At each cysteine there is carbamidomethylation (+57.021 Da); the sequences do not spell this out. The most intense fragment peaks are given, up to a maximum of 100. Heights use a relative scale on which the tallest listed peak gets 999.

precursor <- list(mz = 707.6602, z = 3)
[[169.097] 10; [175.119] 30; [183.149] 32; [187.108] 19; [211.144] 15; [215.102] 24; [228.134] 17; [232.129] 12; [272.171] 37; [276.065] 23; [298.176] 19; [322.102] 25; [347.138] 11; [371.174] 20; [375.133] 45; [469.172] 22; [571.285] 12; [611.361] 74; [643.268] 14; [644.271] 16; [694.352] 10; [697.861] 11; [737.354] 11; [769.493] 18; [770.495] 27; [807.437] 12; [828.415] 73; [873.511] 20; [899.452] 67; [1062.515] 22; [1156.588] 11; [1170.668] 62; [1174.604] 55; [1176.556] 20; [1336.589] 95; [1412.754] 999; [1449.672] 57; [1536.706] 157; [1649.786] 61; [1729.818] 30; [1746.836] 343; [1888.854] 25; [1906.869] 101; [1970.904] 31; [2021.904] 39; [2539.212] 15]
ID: CVDPELMEASVVDVICER (weak)
Ions assigned: 175.119 = y1 +R, 1649.786 = y14, 1746.836 = y15 +P, 375.133 = b3 +CVD, 1729.818 = y15-17, 347.138 = a3

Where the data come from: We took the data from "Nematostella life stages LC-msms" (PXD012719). The analysed material came from Nematostella vectensis. Digestion enzyme: trypsin. The spectra were recorded on Q Exactive. Peaks come from MaxQuant's processed lists, in which most multiply charged fragments are given as 1+.